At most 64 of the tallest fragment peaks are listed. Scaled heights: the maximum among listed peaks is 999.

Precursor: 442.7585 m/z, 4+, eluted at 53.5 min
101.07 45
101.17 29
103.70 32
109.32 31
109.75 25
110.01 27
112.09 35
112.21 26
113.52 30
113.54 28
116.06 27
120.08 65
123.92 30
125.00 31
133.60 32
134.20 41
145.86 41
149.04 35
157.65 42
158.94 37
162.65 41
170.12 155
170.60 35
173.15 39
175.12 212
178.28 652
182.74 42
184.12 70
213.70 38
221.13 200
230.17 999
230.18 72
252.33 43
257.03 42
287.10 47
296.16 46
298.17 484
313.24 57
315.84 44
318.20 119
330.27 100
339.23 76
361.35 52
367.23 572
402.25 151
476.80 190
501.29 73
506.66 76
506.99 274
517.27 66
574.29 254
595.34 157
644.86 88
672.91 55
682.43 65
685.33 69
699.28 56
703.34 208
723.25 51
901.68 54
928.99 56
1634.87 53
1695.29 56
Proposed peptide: (tmt)-HLDK(tmt)LEGDNLR (prob. 0.99)
Chemical formula: C71[13C]8H132N20[15N]2O23; Precursor mass error: +0.2 ppm; Precursor neutral mass: 1767.005 Da
Marked peaks:
101.07 45 ?
101.17 29 ?
103.70 32 ?
109.32 31 ?
109.75 25 ?
110.01 27 ?
112.09 35 immonium R-NH3
112.21 26 ?
113.52 30 ?
113.54 28 ?
116.06 27 ?
120.08 65 ?
123.92 30 ?
125.00 31 ?
133.60 32 ?
134.20 41 ?
145.86 41 ?
149.04 35 ?
157.65 42 ?
158.94 37 ?
162.65 41 ?
170.12 155 ?
170.60 35 ?
173.15 39 ?
175.12 212 y1
178.28 652 ?
182.74 42 ?
184.12 70 b1(2+)
213.70 38 ?
221.13 200 ?
230.17 999 cleaved tag
230.18 72 ?
252.33 43 ?
257.03 42 ?
287.10 47 internal-GDN
296.16 46 ?
298.17 484 b3(2+)
313.24 57 ?
315.84 44 ?
318.20 119 b4(3+)
330.27 100 ?
339.23 76 a1
361.35 52 ?
367.23 572 b1
402.25 151 y3
476.80 190 b4(2+)
501.29 73 ?
506.66 76 ?
506.99 274 ?
517.27 66 y4
574.29 254 y5
595.34 157 b3
644.86 88 y9(2+)
672.91 55 ?
682.43 65 ?
685.33 69 y6-H2O
699.28 56 ?
703.34 208 y6
723.25 51 ?
901.68 54 ?
928.99 56 ?
1634.87 53 ?
1695.29 56 ?

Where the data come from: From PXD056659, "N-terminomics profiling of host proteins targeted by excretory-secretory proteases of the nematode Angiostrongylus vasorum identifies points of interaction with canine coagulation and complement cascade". Organisms in this study: Canis lupus familiaris and Angiostrongylus vasorum. The study asks which canine blood proteins are cleaved by excretory/secretory proteins (ESP, containing proteases) of the nematode Angiostrongylus vasorum. Plasma and serum from 5 healthy dogs were incubated with ESP or PBS. N-terminal peptides were enriched by TAILS with TMT10plex labelling, so each run holds all 10 samples of one material, injected in technical triplicate. Conditions of this sample: material: serum; health: healthy; tmt channels: Angiostrongylus vasorum ESP-treated and PBS control, 5 dogs each; extract: post-polymer N-terminal peptides (TAILS). The digest was prepared with trypsin. Instrument: Orbitrap Fusion Lumos; fragmentation: HCD.